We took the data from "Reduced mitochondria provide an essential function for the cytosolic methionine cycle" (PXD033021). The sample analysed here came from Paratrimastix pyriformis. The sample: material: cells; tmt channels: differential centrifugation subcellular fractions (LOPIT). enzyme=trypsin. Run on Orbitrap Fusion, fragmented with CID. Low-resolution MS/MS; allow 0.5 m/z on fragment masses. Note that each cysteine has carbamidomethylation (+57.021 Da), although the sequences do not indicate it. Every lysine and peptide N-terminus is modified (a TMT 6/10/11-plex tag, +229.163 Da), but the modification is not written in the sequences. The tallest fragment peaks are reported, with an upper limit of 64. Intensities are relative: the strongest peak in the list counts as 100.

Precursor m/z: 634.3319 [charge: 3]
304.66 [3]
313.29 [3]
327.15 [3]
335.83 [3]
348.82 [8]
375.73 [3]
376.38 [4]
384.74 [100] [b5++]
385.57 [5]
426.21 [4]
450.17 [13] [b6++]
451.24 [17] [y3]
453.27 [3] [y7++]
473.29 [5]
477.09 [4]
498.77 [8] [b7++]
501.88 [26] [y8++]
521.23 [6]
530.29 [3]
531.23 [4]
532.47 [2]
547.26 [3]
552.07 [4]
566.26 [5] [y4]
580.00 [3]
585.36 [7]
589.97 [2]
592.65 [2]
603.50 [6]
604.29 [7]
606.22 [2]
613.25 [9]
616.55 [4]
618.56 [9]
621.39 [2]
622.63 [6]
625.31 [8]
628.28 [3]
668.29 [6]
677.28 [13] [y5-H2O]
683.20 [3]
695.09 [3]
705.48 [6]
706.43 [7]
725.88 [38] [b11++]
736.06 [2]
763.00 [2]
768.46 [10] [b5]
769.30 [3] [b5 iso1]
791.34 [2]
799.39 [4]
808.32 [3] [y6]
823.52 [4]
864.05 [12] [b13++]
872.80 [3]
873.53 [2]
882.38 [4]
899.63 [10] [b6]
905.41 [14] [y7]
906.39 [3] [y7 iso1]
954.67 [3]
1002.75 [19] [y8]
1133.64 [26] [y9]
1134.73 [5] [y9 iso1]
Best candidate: RGPLDMPPLEDFER, probability 99%
Modified residues: only the fixed ones
Elemental formula: C81[13C]4H134N21[15N]O25S
Calculated monoisotopic mass: 1899.9716 Da
Bonds covered: 7 of 13
Protein's organism: Paratrimastix pyriformis
Measured neutral mass: 1899.974 Da